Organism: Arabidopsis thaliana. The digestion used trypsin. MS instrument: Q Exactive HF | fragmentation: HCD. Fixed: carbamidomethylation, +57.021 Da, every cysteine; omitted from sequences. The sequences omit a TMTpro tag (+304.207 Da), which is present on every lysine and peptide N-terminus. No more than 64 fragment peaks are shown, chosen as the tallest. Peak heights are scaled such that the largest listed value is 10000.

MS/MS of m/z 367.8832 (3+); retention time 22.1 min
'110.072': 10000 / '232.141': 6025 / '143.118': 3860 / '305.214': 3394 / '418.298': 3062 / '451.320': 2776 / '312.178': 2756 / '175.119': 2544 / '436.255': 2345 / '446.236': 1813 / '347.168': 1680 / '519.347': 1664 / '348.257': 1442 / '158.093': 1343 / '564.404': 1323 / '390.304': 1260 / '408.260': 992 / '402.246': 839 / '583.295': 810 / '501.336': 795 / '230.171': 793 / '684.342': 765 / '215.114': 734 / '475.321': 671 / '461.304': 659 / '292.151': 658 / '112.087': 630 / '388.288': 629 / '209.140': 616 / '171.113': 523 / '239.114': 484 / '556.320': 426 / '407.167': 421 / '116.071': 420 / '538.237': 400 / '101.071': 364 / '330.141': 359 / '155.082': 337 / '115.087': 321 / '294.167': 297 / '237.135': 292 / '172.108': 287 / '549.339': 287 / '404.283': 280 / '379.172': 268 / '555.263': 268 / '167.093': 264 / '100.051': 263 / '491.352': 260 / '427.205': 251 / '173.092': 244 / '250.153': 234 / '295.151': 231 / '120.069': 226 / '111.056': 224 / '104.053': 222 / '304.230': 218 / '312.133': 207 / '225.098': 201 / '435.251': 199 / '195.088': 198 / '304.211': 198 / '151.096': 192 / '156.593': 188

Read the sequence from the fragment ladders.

With a charge of 3+, the precursor at m/z 367.8832 amounts to 1100.628 Da as a neutral molecule.

y ions, from the C-terminus, starting at water plus a proton (19.018):
y1 175.119: +156.101 = R
y2 232.141: +57.022 = G
y3 347.168: +115.027 = D
y4 446.236: +99.068 = V
y5 583.295: +137.059 = H
y6 684.342: +101.047 = T
Mass difference, last y ion to MH+: 417.29 = L/I with the terminal +304.21

b ladder (N-terminus first), start = proton (1.007):
b1 418.298: +417.291 = L/I with the terminal +304.21
b2 519.347: +101.049 = T

Peptide: LTHVDGR | calculated mass: 1100.626 Da. The mass differences alone cannot distinguish L from I.

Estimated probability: 99%
Peak annotations: 110.072 (immonium H), 232.141 (y_2+), 305.214 (whole tag), 418.298 (b_1+), 175.119 (y_1+), 446.236 (y_4+), 347.168 (y_3+), 519.347 (b_2+), 158.093 (y_1-NH3+), 390.304 (a_1+), 583.295 (y_5+), 501.336 (b_2-H2O+), 684.342 (y_6+), 215.114 (y_2-NH3+), 292.151 (y_5++), 112.087 (immonium R-NH3), 209.140 (internal HV-CO), 239.114 (internal TH), 330.141 (y_3-NH3+), 237.135 (internal HV), 491.352 (a_2+)